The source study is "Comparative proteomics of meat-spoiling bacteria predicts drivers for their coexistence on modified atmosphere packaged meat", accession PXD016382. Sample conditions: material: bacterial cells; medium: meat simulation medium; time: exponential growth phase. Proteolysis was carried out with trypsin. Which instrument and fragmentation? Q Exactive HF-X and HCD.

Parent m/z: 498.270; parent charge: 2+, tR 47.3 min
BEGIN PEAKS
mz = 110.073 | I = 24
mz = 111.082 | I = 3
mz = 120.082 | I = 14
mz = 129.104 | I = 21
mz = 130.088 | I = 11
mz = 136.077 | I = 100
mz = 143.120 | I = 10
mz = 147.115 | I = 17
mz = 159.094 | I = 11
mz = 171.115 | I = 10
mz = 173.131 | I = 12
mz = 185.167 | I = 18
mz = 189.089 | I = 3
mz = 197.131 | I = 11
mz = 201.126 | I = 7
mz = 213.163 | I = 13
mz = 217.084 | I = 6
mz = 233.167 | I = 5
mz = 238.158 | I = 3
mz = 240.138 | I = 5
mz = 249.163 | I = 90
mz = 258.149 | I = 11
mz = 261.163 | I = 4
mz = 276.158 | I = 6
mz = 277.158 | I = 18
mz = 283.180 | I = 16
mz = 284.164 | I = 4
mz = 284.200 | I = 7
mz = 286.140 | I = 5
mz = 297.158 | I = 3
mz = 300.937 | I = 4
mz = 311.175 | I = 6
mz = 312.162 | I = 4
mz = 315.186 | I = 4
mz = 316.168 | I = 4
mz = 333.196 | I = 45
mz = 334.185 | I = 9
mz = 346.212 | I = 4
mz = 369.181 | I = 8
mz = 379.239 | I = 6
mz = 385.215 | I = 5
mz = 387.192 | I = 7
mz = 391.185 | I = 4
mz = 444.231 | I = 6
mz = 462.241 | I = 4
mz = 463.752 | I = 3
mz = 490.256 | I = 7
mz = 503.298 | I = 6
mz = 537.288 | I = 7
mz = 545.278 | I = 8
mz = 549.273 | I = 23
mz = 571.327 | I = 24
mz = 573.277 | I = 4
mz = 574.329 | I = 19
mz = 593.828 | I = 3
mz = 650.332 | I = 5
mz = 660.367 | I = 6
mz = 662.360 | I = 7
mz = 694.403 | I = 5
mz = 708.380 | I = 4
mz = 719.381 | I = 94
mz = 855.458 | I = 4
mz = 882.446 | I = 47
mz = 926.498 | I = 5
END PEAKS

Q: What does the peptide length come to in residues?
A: A total of 8 residues.

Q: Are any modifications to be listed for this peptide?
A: None to report.

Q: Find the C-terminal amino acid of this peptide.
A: Residue: lysine (K).

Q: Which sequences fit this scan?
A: IYGISEWK
Certainty: firm, 99%
Not ruled out: none

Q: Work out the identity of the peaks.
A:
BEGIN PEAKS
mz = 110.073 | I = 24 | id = ?
mz = 111.082 | I = 3 | id = ?
mz = 120.082 | I = 14 | id = ?
mz = 129.104 | I = 21 | id = y1-H2O
mz = 130.088 | I = 11 | id = y1-NH3
mz = 136.077 | I = 100 | id = Imm-Y
mz = 143.120 | I = 10 | id = GI-CO internal
mz = 147.115 | I = 17 | id = y1
mz = 159.094 | I = 11 | id = Imm-W
mz = 171.115 | I = 10 | id = GI internal
mz = 173.131 | I = 12 | id = IS-CO internal
mz = 185.167 | I = 18 | id = ?
mz = 189.089 | I = 3 | id = SE-CO internal
mz = 197.131 | I = 11 | id = ?
mz = 201.126 | I = 7 | id = IS internal
mz = 213.163 | I = 13 | id = ?
mz = 217.084 | I = 6 | id = SE internal
mz = 233.167 | I = 5 | id = ?
mz = 238.158 | I = 3 | id = ?
mz = 240.138 | I = 5 | id = GIS-H2O internal
mz = 249.163 | I = 90 | id = a2
mz = 258.149 | I = 11 | id = GIS internal
mz = 261.163 | I = 4 | id = ?
mz = 276.158 | I = 6 | id = ?
mz = 277.158 | I = 18 | id = b2
mz = 283.180 | I = 16 | id = ?
mz = 284.164 | I = 4 | id = ?
mz = 284.200 | I = 7 | id = ?
mz = 286.140 | I = 5 | id = ?
mz = 297.158 | I = 3 | id = ?
mz = 300.937 | I = 4 | id = ?
mz = 311.175 | I = 6 | id = ?
mz = 312.162 | I = 4 | id = ?
mz = 315.186 | I = 4 | id = y2-H2O
mz = 316.168 | I = 4 | id = b3-H2O
mz = 333.196 | I = 45 | id = y2
mz = 334.185 | I = 9 | id = ?
mz = 346.212 | I = 4 | id = ?
mz = 369.181 | I = 8 | id = ?
mz = 379.239 | I = 6 | id = ?
mz = 385.215 | I = 5 | id = ?
mz = 387.192 | I = 7 | id = GISE internal
mz = 391.185 | I = 4 | id = ?
mz = 444.231 | I = 6 | id = y3-H2O
mz = 462.241 | I = 4 | id = y3
mz = 463.752 | I = 3 | id = ?
mz = 490.256 | I = 7 | id = ?
mz = 503.298 | I = 6 | id = ?
mz = 537.288 | I = 7 | id = ?
mz = 545.278 | I = 8 | id = ?
mz = 549.273 | I = 23 | id = y4
mz = 571.327 | I = 24 | id = ?
mz = 573.277 | I = 4 | id = ?
mz = 574.329 | I = 19 | id = ?
mz = 593.828 | I = 3 | id = ?
mz = 650.332 | I = 5 | id = ?
mz = 660.367 | I = 6 | id = ?
mz = 662.360 | I = 7 | id = y5
mz = 694.403 | I = 5 | id = ?
mz = 708.380 | I = 4 | id = ?
mz = 719.381 | I = 94 | id = y6
mz = 855.458 | I = 4 | id = ?
mz = 882.446 | I = 47 | id = y7
mz = 926.498 | I = 5 | id = ?
END PEAKS

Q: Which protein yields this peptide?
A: Threonine--tRNA ligase (thrS, A0AB35FYD6, Leuconostoc gelidum), residues 221 to 228; it is shared, with other genes numbering 1.

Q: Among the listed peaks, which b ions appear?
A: b2.